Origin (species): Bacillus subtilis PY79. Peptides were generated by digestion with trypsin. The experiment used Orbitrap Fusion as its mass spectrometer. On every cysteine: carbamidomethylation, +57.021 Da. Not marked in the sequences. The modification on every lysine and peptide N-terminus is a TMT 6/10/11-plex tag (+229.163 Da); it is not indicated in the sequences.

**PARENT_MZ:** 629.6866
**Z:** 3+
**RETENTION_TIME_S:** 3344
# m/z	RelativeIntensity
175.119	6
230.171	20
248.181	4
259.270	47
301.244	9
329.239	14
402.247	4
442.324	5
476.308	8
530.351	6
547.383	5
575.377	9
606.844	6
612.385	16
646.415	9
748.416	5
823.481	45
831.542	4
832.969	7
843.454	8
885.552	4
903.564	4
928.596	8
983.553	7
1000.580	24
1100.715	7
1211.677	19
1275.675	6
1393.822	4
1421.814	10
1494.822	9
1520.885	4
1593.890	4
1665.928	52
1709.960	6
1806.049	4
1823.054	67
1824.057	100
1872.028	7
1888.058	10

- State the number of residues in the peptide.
  Its length is 15 residues.

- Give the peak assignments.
  y1 at 175.119, y4 at 402.247, y6 at 612.385, y8 at 823.481, b1 at 329.239, b2 at 476.308, b3 at 575.377, b4 at 646.415, b9 at 1275.675, y14-CH4SO at 1494.822, b6-CH4SO at 885.552, b7-CH4SO at 1000.580, b9-CH4SO at 1211.677, b11-CH4SO at 1421.814, b12-CH4SO at 1520.885, a1 at 301.244, a3 at 547.383, intact tag at 230.171

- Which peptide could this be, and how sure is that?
  VFVAM[Oxidation]RDPNPLVAGR (prob. 0.99)

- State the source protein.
  Riboflavin biosynthesis protein RibD (ribD, P17618), residues 95 to 109.

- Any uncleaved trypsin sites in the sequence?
  1, C-terminal to R6.